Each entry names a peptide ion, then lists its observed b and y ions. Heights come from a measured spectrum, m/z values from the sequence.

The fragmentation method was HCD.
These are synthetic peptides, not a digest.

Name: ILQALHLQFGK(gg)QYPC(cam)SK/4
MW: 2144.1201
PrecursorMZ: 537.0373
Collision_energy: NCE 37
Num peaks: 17
147.113 110 y1
227.175 100 b2
234.145 130 y2
246.118 50 y4 2+
394.175 200 y3
491.228 999 y4
512.748 20 y7 2+
654.292 300 y5
676.414 40 b6
782.350 140 y6
803.893 40 y12 2+
895.954 40 y14 2+
1024.488 30 y7
1081.510 40 y8
1228.578 30 y9
1356.636 20 y10
1469.721 20 y11

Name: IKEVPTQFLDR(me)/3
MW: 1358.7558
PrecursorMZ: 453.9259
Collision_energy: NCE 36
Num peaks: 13
189.135 719 y1
209.126 20 y3 2+
242.186 130 b2
304.162 320 y2
371.229 140 b3
417.246 639 y3
470.297 210 b4
564.314 999 y4
668.398 30 b6
692.373 260 y5
793.420 90 y6
796.456 20 b7
890.473 70 y7

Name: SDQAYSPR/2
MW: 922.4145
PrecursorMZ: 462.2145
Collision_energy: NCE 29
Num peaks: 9
175.119 421 y1
203.066 343 b2
272.172 312 y2
331.125 328 b3
359.204 406 y3
402.162 78 b4
522.267 999 y4
593.304 874 y5
721.363 359 y6